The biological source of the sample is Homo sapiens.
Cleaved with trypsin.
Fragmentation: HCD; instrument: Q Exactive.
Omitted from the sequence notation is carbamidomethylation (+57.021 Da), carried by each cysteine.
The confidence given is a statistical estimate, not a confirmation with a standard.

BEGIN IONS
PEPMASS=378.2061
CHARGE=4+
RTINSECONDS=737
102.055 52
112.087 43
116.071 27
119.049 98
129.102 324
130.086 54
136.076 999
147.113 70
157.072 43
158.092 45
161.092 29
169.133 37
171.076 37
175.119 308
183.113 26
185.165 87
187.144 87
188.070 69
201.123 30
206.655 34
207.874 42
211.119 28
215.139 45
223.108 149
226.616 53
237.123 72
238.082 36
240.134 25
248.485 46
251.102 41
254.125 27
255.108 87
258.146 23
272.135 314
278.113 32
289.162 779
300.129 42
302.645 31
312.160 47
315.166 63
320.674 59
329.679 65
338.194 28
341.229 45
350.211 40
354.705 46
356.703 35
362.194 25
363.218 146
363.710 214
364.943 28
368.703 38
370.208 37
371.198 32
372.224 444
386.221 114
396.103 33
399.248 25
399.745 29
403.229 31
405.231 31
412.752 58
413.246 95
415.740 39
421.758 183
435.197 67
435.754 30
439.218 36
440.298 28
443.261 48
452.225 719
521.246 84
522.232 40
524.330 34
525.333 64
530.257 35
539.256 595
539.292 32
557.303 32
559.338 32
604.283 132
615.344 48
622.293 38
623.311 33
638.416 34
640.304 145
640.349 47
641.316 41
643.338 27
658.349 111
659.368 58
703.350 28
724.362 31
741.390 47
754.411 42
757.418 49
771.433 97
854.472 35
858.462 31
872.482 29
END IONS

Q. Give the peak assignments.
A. 175.119 is y1; 289.162 is y2; 452.225 is y3; 226.616 is y3^2+; 539.256 is y4; 640.304 is y5; 315.166 is b3; 443.261 is b4; 557.303 is b5; 658.349 is b6; 329.679 is b6^2+; 771.433 is b7; 386.221 is b7^2+; 435.754 is b8^2+; 158.092 is y1-17; 272.135 is y2-17; 435.197 is y3-17; 521.246 is y4-18; 522.232 is y4-17; 622.293 is y5-18; 539.292 is b5-18; 320.674 is b6-18^2+; 754.411 is b7-17; 183.113 is internal-VT-18; 187.144 is internal-TI-28; 201.123 is internal-VT; 215.139 is internal-TI; 223.108 is internal-SY-28; 240.134 is internal-EK-18; 251.102 is internal-SY; 258.146 is internal-EK; 278.113 is internal-YN; 102.055 is E immonium; 112.087 is R-17 immonium; 136.076 is Y immonium

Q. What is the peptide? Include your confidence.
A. KGEKNTIVTSYNR, firm, 99%

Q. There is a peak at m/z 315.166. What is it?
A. The identity of the m/z 315.166 peak is b3: the first 3 residues (KGE), charge 1+.

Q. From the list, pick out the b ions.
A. b3, b4, b5, b6, b7 and b8.

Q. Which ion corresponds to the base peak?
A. The ion Y immonium accounts for m/z 136.076: the immonium ion of tyrosine.